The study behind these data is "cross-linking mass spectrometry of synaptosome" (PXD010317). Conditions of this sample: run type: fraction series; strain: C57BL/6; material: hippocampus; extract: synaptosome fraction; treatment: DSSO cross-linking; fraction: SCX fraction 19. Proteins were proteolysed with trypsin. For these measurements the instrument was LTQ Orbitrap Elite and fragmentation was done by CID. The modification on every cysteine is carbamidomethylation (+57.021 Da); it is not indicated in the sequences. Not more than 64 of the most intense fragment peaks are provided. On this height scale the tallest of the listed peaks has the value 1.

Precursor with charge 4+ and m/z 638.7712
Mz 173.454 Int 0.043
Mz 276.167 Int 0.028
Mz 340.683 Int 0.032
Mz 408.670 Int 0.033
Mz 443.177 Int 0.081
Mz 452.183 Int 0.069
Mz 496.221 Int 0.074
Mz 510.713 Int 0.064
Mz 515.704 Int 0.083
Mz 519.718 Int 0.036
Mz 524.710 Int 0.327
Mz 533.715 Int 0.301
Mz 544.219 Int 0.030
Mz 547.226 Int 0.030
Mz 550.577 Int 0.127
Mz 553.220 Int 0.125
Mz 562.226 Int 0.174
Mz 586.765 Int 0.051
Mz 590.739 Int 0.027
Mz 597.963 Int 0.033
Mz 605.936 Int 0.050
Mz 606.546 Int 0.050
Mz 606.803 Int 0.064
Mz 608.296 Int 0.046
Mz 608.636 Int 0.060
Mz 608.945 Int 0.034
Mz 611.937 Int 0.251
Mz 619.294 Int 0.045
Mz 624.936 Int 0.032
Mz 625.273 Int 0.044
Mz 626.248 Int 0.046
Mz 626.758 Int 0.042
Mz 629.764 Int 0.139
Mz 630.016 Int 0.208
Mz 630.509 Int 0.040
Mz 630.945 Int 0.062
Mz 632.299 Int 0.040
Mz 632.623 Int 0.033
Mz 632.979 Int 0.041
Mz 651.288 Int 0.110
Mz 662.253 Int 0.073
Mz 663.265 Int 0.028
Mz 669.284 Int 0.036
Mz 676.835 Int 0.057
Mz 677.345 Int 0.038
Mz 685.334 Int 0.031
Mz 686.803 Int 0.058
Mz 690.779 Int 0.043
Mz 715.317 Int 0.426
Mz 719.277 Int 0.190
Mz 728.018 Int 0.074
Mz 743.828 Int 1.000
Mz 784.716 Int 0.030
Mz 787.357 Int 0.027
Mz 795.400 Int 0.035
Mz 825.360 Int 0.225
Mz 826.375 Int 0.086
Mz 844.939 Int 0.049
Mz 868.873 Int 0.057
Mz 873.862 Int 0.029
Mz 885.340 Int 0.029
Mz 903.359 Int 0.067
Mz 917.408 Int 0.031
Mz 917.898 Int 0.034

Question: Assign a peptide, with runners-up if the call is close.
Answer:
  TRECN(+0.98)GPSYGGAECQGHWVETR: high

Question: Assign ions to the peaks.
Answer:
ion	m/z
y2	276.167
y9²⁺	586.765
y10²⁺	651.288
y11²⁺	686.803
y12²⁺	715.317
y13²⁺	743.828
y13³⁺	496.221
y14²⁺	825.360
y14³⁺	550.577
y15²⁺	868.873
y16²⁺	917.408
y16³⁺	611.937
y17³⁺	630.945
y18³⁺	669.284
b4	547.226
b5	662.253
b6	719.277
b7²⁺	408.670
b8	903.359
b8²⁺	452.183
b9²⁺	533.715
b10²⁺	562.226
b11²⁺	590.739
b12²⁺	626.248
b13²⁺	690.779
b8-H2O	885.340
b8-H2O²⁺	443.177
b9-H2O²⁺	524.710
b10-H2O²⁺	553.220

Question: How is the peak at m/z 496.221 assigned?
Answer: m/z 496.221 = y13³⁺; the last 13 residues (GGAECQGHWVETR), charge 3+.

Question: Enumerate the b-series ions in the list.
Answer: b4, b5, b6, b7, b8, b9, b10, b11, b12 and b13.

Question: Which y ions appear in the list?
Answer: y2, y9, y10, y11, y12, y13, y14, y15, y16, y17 and y18.

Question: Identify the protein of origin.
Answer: Adhesion G protein-coupled receptor B1 (Adgrb1, Q3UHD1), residues 491 to 512.